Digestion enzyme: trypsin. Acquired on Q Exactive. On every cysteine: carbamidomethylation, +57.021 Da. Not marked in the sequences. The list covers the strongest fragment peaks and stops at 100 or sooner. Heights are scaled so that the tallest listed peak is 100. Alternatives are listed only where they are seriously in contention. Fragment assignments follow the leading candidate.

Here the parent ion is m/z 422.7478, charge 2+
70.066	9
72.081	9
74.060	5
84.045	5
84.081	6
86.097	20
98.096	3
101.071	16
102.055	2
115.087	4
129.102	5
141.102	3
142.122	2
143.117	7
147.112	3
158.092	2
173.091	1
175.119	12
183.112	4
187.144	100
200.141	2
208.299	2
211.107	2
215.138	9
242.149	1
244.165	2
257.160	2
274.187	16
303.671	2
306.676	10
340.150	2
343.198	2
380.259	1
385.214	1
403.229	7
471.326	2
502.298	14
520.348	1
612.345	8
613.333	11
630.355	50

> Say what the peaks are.
175.12 y(1)
274.19 y(2)
403.23 y(3)
502.30 y(4)
630.36 y(5)
215.14 b(2)
343.20 b(3)
158.09 y(1)-NH3
257.16 y(2)-NH3
612.35 y(5)-H2O
613.33 y(5)-NH3
306.68 y(5)-H2O++
74.06 a(1)
187.14 a(2)
242.15 internal IQ
72.08 imm V
84.05 imm E-H2O
86.10 imm L/I
101.07 imm Q
102.06 imm E

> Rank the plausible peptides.
TIQVEVR
Match confidence: firm, 99%

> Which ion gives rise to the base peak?
The m/z 187.144 peak is a(2), meaning the first 2 residues (TI), charge 1+, minus CO.

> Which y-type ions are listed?
y1, y2, y3, y4 and y5.